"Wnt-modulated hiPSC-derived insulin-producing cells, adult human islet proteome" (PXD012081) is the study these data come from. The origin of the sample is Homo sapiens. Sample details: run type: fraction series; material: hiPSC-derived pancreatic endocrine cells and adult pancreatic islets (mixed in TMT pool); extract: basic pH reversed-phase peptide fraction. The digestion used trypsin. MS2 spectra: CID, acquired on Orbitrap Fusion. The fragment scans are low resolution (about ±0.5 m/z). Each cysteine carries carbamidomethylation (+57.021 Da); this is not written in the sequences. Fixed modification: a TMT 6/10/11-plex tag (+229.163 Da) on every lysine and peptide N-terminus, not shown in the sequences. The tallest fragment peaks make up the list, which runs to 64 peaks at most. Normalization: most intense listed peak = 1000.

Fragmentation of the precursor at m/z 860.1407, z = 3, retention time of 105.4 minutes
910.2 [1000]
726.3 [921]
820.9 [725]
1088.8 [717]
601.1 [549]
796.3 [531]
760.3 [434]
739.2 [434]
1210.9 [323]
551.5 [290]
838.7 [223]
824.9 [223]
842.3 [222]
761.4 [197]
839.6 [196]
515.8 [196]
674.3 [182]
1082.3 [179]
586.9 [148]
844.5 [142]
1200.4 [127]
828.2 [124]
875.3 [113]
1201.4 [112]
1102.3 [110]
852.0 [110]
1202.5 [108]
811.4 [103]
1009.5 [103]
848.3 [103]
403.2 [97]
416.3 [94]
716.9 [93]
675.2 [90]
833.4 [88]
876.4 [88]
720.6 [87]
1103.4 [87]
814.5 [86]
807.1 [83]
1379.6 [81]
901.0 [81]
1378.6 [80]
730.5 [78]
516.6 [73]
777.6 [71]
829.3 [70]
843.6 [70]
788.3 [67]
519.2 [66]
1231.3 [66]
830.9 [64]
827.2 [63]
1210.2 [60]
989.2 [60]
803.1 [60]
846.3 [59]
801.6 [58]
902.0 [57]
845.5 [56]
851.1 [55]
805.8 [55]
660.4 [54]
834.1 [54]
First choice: ADKQEAVFENLDKPGET
How sure: confident, 99%
Mods: only the fixed ones
Molecular formula: C105[13C]12H187N24[15N]3O37
Mass error: +4.2 ppm
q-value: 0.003
Protein: Sulfide:quinone oxidoreductase, mitochondrial (SQOR, Q9Y6N5)
Protein positions: 268-284
Protein's organism: Homo sapiens
Neutral mass: 2577.400 Da
Residues the ladder does not order: A1-D2, K3-E5, A6-V7, P14-T17
Identified fragments: 910.2: b12++; 726.3: b13+++; 1088.8: b13++; 601.1: b7++; 796.3: b10++; 760.3: y5+; 739.2: y11++ or b9++; 551.5: y8++ or b6++; 761.4: y5+ isotope; 515.8: b5++; 674.3: b8++; 1082.3: y15++; 1200.4: b7+; 875.3: y6+; 1201.4: b7+ isotope; 1102.3: y8+; 1103.4: y8+ isotope; 1379.6: y10+ isotope; 1378.6: y10+; 1231.3: y9+